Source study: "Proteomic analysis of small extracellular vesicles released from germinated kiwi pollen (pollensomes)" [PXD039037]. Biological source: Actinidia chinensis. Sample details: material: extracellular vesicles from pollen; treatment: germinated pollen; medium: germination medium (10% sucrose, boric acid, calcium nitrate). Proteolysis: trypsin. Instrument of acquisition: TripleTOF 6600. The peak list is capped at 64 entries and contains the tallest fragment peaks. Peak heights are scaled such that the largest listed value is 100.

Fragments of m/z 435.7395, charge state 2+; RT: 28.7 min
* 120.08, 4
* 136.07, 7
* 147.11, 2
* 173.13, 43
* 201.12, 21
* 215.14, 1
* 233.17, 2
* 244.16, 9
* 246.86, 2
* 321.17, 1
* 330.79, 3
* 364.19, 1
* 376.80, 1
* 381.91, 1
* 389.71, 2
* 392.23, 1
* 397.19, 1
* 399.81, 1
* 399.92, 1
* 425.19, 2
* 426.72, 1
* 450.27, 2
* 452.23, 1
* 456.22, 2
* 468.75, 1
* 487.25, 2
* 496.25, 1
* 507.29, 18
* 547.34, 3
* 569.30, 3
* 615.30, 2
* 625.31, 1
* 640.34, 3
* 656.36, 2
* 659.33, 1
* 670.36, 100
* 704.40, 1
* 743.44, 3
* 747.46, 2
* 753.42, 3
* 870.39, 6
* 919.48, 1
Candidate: SLYGGFVK
ID confidence: high, 99%
Cleavages seen: 6 of 7; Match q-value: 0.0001; Order not shown by the fragments: G5-F6
Assignments: 147.11 y1, 450.27 y4, 507.29 y5, 670.36 y6, 392.23 y7^2+, 201.12 b2, 364.19 b3, 625.31 b6, 173.13 a2, 120.08 F immonium, 136.07 Y immonium